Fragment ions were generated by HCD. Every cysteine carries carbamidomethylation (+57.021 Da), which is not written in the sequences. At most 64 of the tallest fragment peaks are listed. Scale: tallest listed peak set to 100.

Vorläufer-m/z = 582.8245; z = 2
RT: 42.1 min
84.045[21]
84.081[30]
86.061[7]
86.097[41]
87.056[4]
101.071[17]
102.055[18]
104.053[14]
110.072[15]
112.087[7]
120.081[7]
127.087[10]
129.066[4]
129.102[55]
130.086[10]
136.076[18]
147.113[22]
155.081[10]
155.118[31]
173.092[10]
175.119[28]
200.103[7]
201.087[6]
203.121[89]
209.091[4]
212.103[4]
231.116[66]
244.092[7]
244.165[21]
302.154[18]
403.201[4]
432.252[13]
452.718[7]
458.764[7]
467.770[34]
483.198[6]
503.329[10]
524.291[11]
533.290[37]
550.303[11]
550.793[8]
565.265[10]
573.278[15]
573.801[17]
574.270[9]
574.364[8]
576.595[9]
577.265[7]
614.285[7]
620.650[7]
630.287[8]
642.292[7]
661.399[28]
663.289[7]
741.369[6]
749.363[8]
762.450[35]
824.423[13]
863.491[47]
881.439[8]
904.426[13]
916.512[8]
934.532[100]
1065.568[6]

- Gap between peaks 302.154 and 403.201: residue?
  The observed gap, 101.047, agrees with the residue mass of threonine (T), 101.048.

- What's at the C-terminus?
  Arginine, symbol R.

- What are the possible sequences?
  VMATTSASLKR (confidence 99%)

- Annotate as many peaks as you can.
  934.532 [y(9)]; 203.121 [a(2)]; 231.116 [b(2)]; 863.491 [y(8)]; 86.097 [L/I immonium]; 533.290 [y(10)++]; 762.450 [y(7)]; 467.770 [y(9)++]; 84.081 [K-NH3 immonium]; 175.119 [y(1)]; 661.399 [y(6)]; 302.154 [b(3)]; 104.053 [M immonium]; 432.252 [y(8)++]; 155.081 [internal AT-H2O]; 173.092 [internal AT]; 503.329 [y(4)]; 574.364 [y(5)]; 112.087 [R-NH3 immonium]; 458.764 [y(9)-H2O++]; 1065.568 [y(10)]; 403.201 [b(4)]